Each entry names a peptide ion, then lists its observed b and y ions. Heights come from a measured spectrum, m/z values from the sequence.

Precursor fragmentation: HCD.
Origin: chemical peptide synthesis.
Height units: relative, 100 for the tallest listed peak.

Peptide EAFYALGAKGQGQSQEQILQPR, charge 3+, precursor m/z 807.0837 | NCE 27
175.119 9 y1
201.087 30 b2
272.172 85 y2
348.155 41 b3
400.230 54 y3
513.314 41 y4
582.256 23 b5
626.398 27 y5
695.340 20 b6
754.457 26 y6
798.926 27 y14++
823.398 9 b8
834.445 18 y15++
862.956 100 y16++
883.500 36 y7
919.498 61 y17++
953.968 14 b18++
955.016 72 y18++
1011.558 14 y8
1036.548 55 y19++
1098.590 20 y9
1110.082 22 y20++

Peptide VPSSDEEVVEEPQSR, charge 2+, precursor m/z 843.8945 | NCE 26
175.119 3 y1
197.128 11 b2
262.151 3 y2
284.160 6 b3
371.193 5 b4
390.210 1 y3
486.219 11 b5
487.262 59 y4
615.262 10 b6
616.305 31 y5
744.305 30 b7
745.348 48 y6
745.834 2 y13++
794.360 100 y14++
843.373 60 b8
942.441 18 b9
943.484 31 y8
1071.484 11 b10
1072.527 21 y9
1200.527 16 b11
1201.570 18 y10
1316.596 6 y11
1403.629 8 y12
1490.661 12 y13

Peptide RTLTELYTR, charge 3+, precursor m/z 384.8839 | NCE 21
175.119 7 y1
220.119 9 y3++
236.648 2 b4++
258.156 4 b2
276.167 28 y2
276.661 12 y4++
371.240 25 b3
439.230 100 y3
472.288 19 b4
552.314 44 y4
601.330 88 b5
681.357 13 y5
714.414 14 b6

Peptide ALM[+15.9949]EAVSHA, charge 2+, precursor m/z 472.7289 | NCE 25
185.128 34 b2
227.114 7 y2
314.146 19 y3
332.164 22 b3
380.668 100 y7++
413.214 20 y4
428.205 7 b8++
437.210 36 y8++
461.206 7 b4
484.251 29 y5
532.244 7 b5
613.294 60 y6
631.312 3 b6
718.344 1 b7
760.329 79 y7
873.413 1 y8

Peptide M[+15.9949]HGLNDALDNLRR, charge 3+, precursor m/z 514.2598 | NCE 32
175.119 7 y1
222.656 1 y3++
279.677 18 y4++
285.102 11 b2
331.220 1 y2
337.191 1 y5++
342.123 2 b3
342.642 1 b6++
393.733 1 y6++
429.251 29 y7++
444.304 1 y3
455.207 1 b4
486.765 4 y8++
543.786 11 y9++
558.347 5 y4
569.250 1 b5
600.328 11 y10++
628.839 100 y11++
673.374 1 y5
683.830 1 b12++
684.277 3 b6
697.368 14 y12++
755.314 2 b7
786.458 1 y6
857.495 1 y7
983.425 1 b9
1256.671 1 y11

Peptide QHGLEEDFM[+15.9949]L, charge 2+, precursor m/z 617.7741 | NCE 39
132.102 45 y1
266.125 70 b2
279.137 100 y2
283.140 5 b5++
323.146 55 b3
347.661 5 b6++
405.175 20 b7++
426.206 4 y3
436.230 30 b4
565.273 33 b5
694.315 25 b6
809.342 79 b7
912.402 7 y7
956.411 50 b8

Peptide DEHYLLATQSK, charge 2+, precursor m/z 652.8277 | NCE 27
147.113 14 y1
234.145 19 y2
245.077 3 b2
362.203 8 y3
382.136 58 b3
463.251 16 y4
530.793 100 y9++
534.288 29 y5
545.199 35 b4
595.314 23 y10++
647.372 38 y6
658.283 23 b5
760.456 50 y7
771.367 19 b6
842.404 15 b7
923.520 54 y8
943.452 5 b8
1060.579 5 y9
1158.543 5 b10

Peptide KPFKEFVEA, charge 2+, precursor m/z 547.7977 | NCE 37
219.098 24 y2
226.155 42 b2
318.166 6 y3
373.223 100 b3
389.218 13 b6++
438.753 9 b7++
483.750 10 y8++
501.318 21 b4
503.274 23 b8++
630.361 30 b5
722.372 17 y6
777.429 59 b6
869.440 16 y7
876.498 67 b7
966.493 42 y8

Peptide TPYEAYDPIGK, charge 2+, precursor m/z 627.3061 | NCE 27
147.113 11 y1
199.108 33 b2
204.134 43 y2
317.218 3 y3
362.171 20 b3
414.271 100 y4
491.214 22 b4
528.256 11 y9++
529.298 13 y5
562.251 15 b5
576.782 82 y10++
692.361 31 y6
725.314 5 b6
763.398 62 y7
840.341 46 b7
892.441 51 y8
937.394 2 b8
1050.478 8 b9
1055.504 59 y9
1152.557 5 y10

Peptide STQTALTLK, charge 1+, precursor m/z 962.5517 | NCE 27
147.113 20 y1
361.245 100 y3
474.329 84 y4
489.230 54 b5
545.366 48 y5
602.314 66 b6
646.413 45 y6
703.362 94 b7
816.446 45 b8